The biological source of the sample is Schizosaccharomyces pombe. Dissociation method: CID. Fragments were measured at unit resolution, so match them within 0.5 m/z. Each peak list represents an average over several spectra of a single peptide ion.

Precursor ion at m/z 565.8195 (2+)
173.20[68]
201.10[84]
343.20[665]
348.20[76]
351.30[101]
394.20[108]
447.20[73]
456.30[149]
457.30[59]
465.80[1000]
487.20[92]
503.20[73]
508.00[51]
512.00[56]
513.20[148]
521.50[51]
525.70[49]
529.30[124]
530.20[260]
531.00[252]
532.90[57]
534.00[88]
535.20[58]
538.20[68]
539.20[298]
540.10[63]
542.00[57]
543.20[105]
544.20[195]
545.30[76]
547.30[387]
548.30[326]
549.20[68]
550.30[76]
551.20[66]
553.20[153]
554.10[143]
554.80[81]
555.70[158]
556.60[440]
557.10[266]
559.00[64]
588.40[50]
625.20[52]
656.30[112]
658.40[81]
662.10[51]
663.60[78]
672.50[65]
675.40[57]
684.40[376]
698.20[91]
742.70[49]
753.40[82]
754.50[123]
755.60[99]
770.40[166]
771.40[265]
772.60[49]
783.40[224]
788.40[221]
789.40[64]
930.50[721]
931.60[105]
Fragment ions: a2 (173.20), b2 (201.10), y3 (343.20), b3 (348.20), b4 (447.20), y4 (456.30), y4 iso1 (457.30), y8(2+) (465.80), b5-H2O (543.20), b5-NH3 (544.20), b5-NH3 iso1 (545.30), p-H2O(2+) (556.60), b6-NH3 (658.40), b6 (675.40), y6 (684.40), b7-H2O (770.40), b7-NH3 (771.40), b7-NH3 iso1 (772.60), y7 (783.40), b7 (788.40), b7 iso1 (789.40), y8 (930.50), y8 iso1 (931.60)
Likeliest peptide: TVFVNNLPAR, 99%
Mods: none
Formula: C51H83N15O14
Bonds covered: 5 of 9
Protein: Nucleolar protein 12 (nop12, O13741)
Protein positions: 165-174
Order taken from the database: T1-V2, P8-R10